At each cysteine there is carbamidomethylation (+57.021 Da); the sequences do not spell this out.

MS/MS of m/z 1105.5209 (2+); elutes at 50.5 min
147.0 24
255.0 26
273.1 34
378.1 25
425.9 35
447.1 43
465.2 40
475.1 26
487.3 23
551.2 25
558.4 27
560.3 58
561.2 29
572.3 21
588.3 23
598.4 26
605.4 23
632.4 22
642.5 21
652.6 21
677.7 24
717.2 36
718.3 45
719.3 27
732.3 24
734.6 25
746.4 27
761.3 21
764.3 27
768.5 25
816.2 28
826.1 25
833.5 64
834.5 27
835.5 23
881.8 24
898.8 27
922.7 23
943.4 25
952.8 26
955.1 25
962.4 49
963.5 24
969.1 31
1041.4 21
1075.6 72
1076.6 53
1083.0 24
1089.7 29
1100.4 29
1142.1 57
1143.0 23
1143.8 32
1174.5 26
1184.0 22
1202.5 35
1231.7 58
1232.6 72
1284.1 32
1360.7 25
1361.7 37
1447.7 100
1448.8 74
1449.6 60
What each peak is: [(147.0, "y1+ +K"), (487.3, "y4+ +QLV"), (558.4, "y5+ +A"), (718.3, "y6+ +C"), (833.5, "y7+ +D"), (962.4, "y8+ +E"), (1075.6, "y9+ +L"), (1174.5, "y10+ +V"), (1231.7, "y11+ +G"), (1360.7, "y12+ +E"), (1447.7, "y13+ +S"), (273.1, "b3+ +GQS"), (255.0, "b3-H2O+"), (632.4, "b6-H2O+"), (746.4, "b7-NH3+"), (719.3, "y6+ M+1"), (834.5, "y7+ M+1"), (963.5, "y8+ M+1"), (1076.6, "y9+ M+1"), (1448.8, "y13+ M+1")]
Peptide: GQSFDDISEGVLEDCAQLVK
P(correct): 99%
Formula: C93H148N24O36S
Precursor error: +2.9 ppm
Bond coverage: 12 of 19
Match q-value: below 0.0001

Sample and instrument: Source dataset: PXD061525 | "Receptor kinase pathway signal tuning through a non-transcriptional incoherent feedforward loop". The origin of the sample is Arabidopsis thaliana. Experimental condition: treatment: CLE45 peptide; material: roots; dose: 20 nM; time: 3 h treatment; extract: anti-GFP immunoprecipitate, gel lane 15-250 kDa. The peptides come from proteins digested with trypsin. Instrument for these spectra: Orbitrap Fusion. Low-resolution MS/MS; allow 0.5 m/z on fragment masses.